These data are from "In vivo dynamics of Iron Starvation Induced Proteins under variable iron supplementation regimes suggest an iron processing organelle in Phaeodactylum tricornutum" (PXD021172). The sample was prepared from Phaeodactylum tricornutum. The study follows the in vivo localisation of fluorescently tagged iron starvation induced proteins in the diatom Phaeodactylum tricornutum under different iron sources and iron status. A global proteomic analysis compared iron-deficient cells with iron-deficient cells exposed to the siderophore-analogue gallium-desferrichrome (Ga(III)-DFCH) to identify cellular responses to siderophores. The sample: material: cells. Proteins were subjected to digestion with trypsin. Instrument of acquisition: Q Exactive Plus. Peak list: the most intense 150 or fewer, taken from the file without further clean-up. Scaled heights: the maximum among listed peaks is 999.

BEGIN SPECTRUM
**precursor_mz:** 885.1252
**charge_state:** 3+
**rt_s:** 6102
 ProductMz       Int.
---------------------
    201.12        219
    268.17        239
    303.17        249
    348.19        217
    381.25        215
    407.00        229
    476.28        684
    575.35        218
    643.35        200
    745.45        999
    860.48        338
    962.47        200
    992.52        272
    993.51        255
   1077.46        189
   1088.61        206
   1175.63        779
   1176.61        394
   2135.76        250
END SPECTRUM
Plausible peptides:
1) SLFFLTDGLANEGISDLDGLVSLTR | 90%
Elemental formula: C118H189N29O40
Mass error: -4.1 ppm
Matched intensity: 54%
Cleavages seen: 7 of 24
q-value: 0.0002
Order not fixed by the main ion series: S1-L2, F4-I14, S15-L17, G19-L20, S22-R25
Peak assignments:
745.45 → y7
1175.63 → y11
476.28 → y4
860.48 → y8
201.12 → b2
575.35 → y5
348.19 → b3